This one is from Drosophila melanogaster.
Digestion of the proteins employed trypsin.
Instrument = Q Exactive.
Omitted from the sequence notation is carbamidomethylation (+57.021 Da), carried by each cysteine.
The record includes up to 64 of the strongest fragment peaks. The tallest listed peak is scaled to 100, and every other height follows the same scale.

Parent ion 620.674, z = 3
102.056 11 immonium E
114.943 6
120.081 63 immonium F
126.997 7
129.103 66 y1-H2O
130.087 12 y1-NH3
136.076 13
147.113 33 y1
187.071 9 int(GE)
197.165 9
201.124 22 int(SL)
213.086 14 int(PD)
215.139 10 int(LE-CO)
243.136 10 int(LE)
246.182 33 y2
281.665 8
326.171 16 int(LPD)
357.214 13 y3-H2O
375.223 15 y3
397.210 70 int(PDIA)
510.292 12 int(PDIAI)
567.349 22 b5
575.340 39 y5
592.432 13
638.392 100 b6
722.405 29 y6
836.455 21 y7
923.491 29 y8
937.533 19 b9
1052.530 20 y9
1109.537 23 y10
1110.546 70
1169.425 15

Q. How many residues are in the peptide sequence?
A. Length: 17 residues.

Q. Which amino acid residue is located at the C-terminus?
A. K, lysine.

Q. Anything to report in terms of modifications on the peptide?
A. Modifications to report: none.

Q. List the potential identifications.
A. KLPDIAIGESNFSLEVK (99%)

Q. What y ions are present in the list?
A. y1, y2, y3, y5, y6, y7, y8, y9 and y10.